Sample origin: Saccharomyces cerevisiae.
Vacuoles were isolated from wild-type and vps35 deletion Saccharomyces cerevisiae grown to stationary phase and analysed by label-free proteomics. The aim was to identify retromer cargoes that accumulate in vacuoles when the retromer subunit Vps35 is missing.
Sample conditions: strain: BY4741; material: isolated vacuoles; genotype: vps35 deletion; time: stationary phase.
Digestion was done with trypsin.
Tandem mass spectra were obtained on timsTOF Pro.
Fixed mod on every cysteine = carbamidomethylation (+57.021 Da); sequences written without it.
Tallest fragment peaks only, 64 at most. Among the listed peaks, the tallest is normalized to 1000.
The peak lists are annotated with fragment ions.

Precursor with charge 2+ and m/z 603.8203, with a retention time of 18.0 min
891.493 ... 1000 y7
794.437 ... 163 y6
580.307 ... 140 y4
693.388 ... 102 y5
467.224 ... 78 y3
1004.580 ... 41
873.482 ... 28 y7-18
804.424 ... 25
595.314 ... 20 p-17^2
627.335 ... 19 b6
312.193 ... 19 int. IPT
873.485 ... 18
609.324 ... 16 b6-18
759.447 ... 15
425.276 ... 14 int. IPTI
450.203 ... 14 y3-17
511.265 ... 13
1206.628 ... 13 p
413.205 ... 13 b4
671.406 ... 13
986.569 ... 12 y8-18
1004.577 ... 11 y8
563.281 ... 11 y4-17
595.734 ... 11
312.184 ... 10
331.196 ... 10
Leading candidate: SDIPTILYER (confidence 99%)
Mods: none; Formula: C54H87N13O18; Mass error: -2.6 ppm; Cleavages seen: 6 of 9; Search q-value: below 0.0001; Protein match: DNA topoisomerase 2 (TOP2, P06786); Neutral mass: 1205.626 Da